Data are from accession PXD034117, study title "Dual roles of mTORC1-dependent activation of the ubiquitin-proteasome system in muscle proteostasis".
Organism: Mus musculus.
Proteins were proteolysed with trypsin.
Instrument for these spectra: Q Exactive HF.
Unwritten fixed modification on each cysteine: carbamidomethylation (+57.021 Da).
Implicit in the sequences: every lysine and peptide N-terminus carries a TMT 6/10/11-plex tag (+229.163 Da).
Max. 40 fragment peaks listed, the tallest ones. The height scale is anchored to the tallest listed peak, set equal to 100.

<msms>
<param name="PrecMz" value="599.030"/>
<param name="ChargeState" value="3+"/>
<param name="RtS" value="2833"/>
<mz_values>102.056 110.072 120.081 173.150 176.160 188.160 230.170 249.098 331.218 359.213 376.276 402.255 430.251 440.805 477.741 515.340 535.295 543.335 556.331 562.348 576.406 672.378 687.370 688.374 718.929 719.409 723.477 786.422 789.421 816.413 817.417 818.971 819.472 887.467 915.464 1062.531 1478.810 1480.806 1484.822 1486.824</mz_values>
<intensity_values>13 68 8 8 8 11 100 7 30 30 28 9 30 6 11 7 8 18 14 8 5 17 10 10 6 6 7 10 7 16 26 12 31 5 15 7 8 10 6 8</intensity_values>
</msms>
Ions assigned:
m/z 376.28: y1 +K
m/z 440.81: y3 2+ +FK
m/z 562.35: y5 2+ +NE
m/z 718.93: y8 2+ +ALE
m/z 359.21: b1 +E
m/z 430.25: b2 +A
m/z 543.34: b3 +L
m/z 672.38: b4 +E
m/z 786.42: b5 +N
m/z 915.46: b6 +E
m/z 1062.53: b7 +F
m/z 331.22: a1
m/z 402.26: a2
m/z 515.34: a3
m/z 887.47: a6
m/z 102.06: immonium E
m/z 120.08: immonium F
m/z 230.17: intact tag
Likeliest peptide: EALENEFKK
Confidence: 0.90
Competing matches: none
PTMs: only the fixed ones; Theoretical neutral mass: 1794.0496 Da; Matched intensity: 54%; Bonds covered: 8 of 8; Precursor neutral mass: 1794.068 Da